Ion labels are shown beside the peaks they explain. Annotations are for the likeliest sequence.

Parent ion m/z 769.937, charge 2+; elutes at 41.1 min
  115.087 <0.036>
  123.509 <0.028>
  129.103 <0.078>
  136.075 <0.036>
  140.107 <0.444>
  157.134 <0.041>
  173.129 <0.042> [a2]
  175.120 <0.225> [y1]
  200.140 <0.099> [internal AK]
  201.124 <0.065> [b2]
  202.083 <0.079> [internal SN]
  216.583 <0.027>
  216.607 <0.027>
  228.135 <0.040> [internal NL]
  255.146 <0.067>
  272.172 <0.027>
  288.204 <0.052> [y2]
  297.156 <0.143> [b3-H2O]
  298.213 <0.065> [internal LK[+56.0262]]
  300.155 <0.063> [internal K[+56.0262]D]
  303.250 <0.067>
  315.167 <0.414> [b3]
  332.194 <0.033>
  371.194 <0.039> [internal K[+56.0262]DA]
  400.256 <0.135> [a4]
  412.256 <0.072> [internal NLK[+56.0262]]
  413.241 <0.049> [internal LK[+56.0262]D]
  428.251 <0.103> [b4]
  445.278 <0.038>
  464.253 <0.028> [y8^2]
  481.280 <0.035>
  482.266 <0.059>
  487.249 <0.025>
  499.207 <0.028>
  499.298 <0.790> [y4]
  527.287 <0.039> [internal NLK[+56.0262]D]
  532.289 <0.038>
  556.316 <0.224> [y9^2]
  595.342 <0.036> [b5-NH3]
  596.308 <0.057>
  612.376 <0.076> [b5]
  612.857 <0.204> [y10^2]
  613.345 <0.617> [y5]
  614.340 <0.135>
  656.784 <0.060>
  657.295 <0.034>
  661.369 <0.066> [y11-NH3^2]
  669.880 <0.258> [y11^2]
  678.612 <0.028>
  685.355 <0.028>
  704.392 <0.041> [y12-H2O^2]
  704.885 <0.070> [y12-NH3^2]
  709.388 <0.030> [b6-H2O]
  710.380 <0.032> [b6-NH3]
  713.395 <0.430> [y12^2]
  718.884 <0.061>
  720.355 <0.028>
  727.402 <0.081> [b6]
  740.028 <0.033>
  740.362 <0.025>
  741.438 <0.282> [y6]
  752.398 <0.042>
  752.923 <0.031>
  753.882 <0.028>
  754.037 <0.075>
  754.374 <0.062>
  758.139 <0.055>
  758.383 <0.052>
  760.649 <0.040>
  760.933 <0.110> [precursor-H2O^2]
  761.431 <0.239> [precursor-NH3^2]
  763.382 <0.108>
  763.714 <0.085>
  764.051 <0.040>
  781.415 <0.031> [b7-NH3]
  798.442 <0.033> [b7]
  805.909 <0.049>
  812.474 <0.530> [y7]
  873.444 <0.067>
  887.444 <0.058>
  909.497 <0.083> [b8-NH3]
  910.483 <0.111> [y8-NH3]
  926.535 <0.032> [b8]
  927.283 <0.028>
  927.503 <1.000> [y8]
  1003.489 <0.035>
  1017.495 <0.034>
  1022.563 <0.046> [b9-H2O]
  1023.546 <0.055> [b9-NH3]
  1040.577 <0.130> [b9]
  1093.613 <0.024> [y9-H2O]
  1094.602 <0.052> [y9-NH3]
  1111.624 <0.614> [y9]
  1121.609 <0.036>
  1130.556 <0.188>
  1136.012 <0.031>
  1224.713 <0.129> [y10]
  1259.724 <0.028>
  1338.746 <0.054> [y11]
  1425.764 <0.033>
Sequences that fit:
  ISNLK[+56.0262]DAKNPNLR, strong
Mods: propionylation on K5
Molecular formula: C66H115N21O21
Matched intensity: 75%
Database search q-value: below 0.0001
Protein match: Transcription elongation factor A protein 1 (TCEA1, P23193)
Location: 195-207
Measured neutral mass: 1537.859 Da

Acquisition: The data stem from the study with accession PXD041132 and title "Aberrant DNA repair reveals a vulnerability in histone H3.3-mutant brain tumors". Derived from Homo sapiens. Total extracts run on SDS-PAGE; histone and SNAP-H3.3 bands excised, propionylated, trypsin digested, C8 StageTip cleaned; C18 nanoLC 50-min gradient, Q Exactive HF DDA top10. Sample conditions: strain: U2OS; material: cells (histone gel bands from total extract). Proteins were proteolysed with trypsin. The fragmentation method was HCD, and the measurements were made on Q Exactive HF.